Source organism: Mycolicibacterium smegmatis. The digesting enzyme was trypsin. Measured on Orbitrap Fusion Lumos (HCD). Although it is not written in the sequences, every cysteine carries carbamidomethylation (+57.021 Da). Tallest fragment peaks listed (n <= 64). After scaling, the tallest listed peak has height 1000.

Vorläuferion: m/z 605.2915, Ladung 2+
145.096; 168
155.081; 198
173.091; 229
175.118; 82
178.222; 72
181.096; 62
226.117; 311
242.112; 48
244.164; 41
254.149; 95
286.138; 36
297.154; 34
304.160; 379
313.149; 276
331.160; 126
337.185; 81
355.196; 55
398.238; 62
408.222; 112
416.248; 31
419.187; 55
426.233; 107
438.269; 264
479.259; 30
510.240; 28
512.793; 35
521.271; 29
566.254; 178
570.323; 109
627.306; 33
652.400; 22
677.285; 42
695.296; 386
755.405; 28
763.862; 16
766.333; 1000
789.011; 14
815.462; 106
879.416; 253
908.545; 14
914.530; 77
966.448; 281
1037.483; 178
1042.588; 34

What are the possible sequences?
ATASIAEFDER
P(correct): 99%

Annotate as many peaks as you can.
145.096 is a(2)+, 155.081 is b(2)-H2O+, 173.091 is b(2)+, 175.118 is y(1)+, 226.117 is b(3)-H2O+, 304.160 is y(2)+, 313.149 is b(4)-H2O+, 331.160 is b(4)+, 419.187 is y(3)+, 426.233 is b(5)-H2O+, 510.240 is y(9)-H2O++, 566.254 is y(4)+, 677.285 is y(5)-H2O+, 695.296 is y(5)+, 766.333 is y(6)+, 879.416 is y(7)+, 966.448 is y(8)+, 1037.483 is y(9)+
Probable co-eluting peptide: APQVYTIPPPK, 2+, precursor 605.85. Ions: 244.164 is y(2)+, 297.154 is b(3)+, 438.269 is y(4)+, 652.400 is y(6)+, 815.462 is y(7)+, 914.530 is y(8)+, 1042.588 is y(9)+